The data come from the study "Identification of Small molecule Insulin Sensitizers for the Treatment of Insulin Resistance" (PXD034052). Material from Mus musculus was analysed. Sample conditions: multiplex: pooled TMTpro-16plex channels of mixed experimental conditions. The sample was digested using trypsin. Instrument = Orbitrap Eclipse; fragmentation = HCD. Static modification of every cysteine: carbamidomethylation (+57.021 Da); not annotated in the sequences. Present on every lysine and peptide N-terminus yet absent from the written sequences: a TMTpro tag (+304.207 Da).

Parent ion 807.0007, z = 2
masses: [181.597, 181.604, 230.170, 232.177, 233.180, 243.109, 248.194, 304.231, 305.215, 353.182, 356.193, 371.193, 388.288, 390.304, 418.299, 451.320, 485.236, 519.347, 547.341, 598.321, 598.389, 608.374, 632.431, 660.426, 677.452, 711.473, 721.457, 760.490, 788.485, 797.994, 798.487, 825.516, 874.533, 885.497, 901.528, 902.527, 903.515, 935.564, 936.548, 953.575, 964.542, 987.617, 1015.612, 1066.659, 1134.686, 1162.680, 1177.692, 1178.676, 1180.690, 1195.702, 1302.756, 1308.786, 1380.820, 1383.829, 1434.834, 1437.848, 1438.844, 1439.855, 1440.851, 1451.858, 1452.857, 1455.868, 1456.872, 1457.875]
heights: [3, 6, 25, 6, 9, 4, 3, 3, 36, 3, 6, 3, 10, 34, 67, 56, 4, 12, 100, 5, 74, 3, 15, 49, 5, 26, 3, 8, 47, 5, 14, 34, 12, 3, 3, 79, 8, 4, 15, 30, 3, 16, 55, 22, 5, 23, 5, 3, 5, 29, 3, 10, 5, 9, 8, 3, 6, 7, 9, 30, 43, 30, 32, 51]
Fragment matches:
internal-QN: 243.109
cleaved tag: 305.215
internal-EIQ-H2O: 353.182
internal-IQN: 356.193
internal-EIQ: 371.193
a1+: 390.304
b1+: 418.299
y1+: 451.320
internal-EIQN: 485.236
a2+: 519.347
b2+: 547.341
y2+: 598.389
a3+: 632.431
b3+: 660.426
y3+: 711.473
a4+: 760.490
b4+: 788.485
parent-H2O++: 797.994
parent-NH3++: 798.487
y4+: 825.516
a5+: 874.533
b5-NH3+: 885.497
b5+: 902.527
y5-NH3+: 936.548
y5+: 953.575
a6+: 987.617
b6+: 1015.612
y6+: 1066.659
a7+: 1134.686
b7+: 1162.680
y7-H2O+: 1177.692
y7-NH3+: 1178.676
y7+: 1195.702
Candidate peptides:
#1 IEIQNIFK (99%)
Modified residues: only the fixed ones; Formula: C63[13C]14H127N13[15N]4O19; Precursor error: +1.4 ppm; Matched intensity: 72%; Bonds covered: 7 of 7; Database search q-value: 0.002; From protein: BAG family molecular chaperone regulator 5 (Bag5, Q8CI32); Residues: 92-99